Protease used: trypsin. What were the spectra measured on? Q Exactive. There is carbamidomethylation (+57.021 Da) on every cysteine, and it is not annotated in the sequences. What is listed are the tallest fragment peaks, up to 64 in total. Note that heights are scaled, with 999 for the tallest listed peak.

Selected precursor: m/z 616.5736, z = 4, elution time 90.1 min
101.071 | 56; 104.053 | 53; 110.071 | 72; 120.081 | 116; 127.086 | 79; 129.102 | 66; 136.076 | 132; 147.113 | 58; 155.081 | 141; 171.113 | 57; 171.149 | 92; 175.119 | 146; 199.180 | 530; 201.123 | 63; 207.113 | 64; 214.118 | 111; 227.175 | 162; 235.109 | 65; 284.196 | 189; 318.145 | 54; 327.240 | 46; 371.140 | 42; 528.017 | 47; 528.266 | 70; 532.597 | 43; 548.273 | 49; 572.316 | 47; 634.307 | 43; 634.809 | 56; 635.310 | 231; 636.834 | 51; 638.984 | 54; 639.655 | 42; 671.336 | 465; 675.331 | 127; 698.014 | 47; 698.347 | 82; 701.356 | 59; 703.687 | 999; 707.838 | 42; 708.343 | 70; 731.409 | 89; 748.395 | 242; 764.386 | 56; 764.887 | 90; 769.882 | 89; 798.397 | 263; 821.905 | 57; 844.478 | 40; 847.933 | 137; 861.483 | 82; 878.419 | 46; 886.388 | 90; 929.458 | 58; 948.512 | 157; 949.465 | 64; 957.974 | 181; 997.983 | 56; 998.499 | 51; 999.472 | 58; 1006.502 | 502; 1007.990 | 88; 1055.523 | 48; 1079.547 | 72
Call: LIGAPPGYVGHEEGGQLTEQVRR (prob. 99%)
Mods: none | Molecular formula: C107H171N33O34 | Calculated mass: 2462.2666 Da | Mass error: -0.5 ppm | Matched intensity: 61% | Bonds covered: 13 of 22 | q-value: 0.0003 | Stretches of unproven order: G14-R22
Annotation:
101.071 | 56 "imm(Q)"; 104.053 | 53 "?"; 110.071 | 72 "imm(H)"; 120.081 | 116 "?"; 127.086 | 79 "internal-PG-CO"; 129.102 | 66 "?"; 136.076 | 132 "imm(Y)"; 147.113 | 58 "?"; 155.081 | 141 "internal-PG"; 171.113 | 57 "internal-IG"; 171.149 | 92 "?"; 175.119 | 146 "y1"; 199.180 | 530 "a2"; 201.123 | 63 "?"; 207.113 | 64 "?"; 214.118 | 111 "?"; 227.175 | 162 "b2"; 235.109 | 65 "?"; 284.196 | 189 "b3"; 318.145 | 54 "internal-PGY"; 327.240 | 46 "?"; 371.140 | 42 "?"; 528.017 | 47 "?"; 528.266 | 70 "?"; 532.597 | 43 "y14^3"; 548.273 | 49 "?"; 572.316 | 47 "y10^2"; 634.307 | 43 "?"; 634.809 | 56 "?"; 635.310 | 231 "?"; 636.834 | 51 "y11^2"; 638.984 | 54 "y17^3"; 639.655 | 42 "?"; 671.336 | 465 "y18^3"; 675.331 | 127 "?"; 698.014 | 47 "?"; 698.347 | 82 "?"; 701.356 | 59 "y12^2"; 703.687 | 999 "y19^3"; 707.838 | 42 "?"; 708.343 | 70 "?"; 731.409 | 89 "?"; 748.395 | 242 "?"; 764.386 | 56 "?"; 764.887 | 90 "?"; 769.882 | 89 "y13^2"; 798.397 | 263 "y14^2"; 821.905 | 57 "?"; 844.478 | 40 "?"; 847.933 | 137 "y15^2"; 861.483 | 82 "?"; 878.419 | 46 "?"; 886.388 | 90 "?"; 929.458 | 58 "y16^2"; 948.512 | 157 "?"; 949.465 | 64 "y17-NH3^2"; 957.974 | 181 "y17^2"; 997.983 | 56 "y18-NH3^2"; 998.499 | 51 "?"; 999.472 | 58 "?"; 1006.502 | 502 "y18^2"; 1007.990 | 88 "?"; 1055.523 | 48 "?"; 1079.547 | 72 "?"